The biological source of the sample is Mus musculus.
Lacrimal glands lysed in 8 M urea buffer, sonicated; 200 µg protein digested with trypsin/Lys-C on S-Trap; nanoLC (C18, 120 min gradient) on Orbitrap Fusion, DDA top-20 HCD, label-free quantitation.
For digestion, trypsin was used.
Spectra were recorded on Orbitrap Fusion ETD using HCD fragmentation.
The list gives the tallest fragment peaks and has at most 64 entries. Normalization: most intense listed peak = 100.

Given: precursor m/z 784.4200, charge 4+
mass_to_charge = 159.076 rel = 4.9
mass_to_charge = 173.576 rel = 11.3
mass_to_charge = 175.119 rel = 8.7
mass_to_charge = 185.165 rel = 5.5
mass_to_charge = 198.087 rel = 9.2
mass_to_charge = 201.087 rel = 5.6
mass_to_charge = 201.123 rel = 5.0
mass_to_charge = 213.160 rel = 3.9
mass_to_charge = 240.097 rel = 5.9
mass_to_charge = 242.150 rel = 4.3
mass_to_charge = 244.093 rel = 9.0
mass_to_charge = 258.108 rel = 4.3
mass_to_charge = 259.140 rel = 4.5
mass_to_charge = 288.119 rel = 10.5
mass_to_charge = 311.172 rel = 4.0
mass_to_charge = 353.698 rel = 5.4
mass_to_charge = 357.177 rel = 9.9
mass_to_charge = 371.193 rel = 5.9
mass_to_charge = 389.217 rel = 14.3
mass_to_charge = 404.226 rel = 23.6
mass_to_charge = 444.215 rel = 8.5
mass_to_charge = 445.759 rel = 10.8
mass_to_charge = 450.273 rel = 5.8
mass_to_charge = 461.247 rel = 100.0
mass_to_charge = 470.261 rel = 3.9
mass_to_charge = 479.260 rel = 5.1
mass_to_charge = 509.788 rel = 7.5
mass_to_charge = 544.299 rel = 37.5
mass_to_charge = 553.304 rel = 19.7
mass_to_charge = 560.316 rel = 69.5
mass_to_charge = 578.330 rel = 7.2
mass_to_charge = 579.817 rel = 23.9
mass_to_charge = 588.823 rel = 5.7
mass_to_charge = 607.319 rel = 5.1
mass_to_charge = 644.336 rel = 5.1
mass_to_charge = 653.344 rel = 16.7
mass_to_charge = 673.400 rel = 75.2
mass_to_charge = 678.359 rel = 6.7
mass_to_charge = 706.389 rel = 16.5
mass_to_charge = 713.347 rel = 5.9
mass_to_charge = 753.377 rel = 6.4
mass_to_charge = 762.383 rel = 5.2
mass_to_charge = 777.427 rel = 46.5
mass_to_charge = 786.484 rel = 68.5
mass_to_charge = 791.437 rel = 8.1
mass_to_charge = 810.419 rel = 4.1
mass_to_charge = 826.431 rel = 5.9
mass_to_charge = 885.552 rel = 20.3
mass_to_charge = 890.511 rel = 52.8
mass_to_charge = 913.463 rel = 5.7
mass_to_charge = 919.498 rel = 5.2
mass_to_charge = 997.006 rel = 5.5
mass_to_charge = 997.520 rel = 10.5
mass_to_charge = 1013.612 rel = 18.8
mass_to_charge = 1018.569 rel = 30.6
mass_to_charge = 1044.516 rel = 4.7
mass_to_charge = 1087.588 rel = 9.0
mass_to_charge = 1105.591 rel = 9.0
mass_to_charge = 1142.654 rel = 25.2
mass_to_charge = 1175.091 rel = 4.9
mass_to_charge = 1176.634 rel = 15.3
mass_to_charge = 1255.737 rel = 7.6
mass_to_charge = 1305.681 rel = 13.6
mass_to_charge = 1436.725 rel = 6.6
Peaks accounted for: {"y1 +R": 175.119, "y4 +GAT": 404.226, "y5 +G": 461.247, "y6 +V": 560.316, "y7 +L": 673.400, "y8 +I": 786.484, "y9 +V": 885.552, "y10 +Q": 1013.612, "y11 +E": 1142.654, "y12 +I": 1255.737, "b5": 450.273, "b6 +Q": 578.330, "b7 +Q": 706.389, "b8 +A": 777.427, "b9 +L": 890.511, "b10 +Q": 1018.569, "b11 +S": 1105.591, "b12 +A": 1176.634, "b13 +E": 1305.681, "b14 +M": 1436.725, "y2-NH3": 259.140, "b11-H2O": 1087.588, "int. SA": 159.076, "int. VI-CO": 185.165, "int. AE": 201.087, "int. SL": 201.123, "int. VI": 213.160, "int. EQ-H2O": 240.097, "int. LQ": 242.150, "int. DQ": 244.093, "int. EQ": 258.108, "int. SAE": 288.119, "int. LDQ": 357.177, "int. QIE": 371.193, "int. LDQI": 470.261}
Candidate peptides: {"PVGPVQQALQSAEMSLDQIEQVILVGGATR": "45%", "VPGPVQQALQSAEMSLDQIEQVILVGGATR": "25%"}
These differ by one swap of neighbours.
Measured neutral mass: 3133.651 Da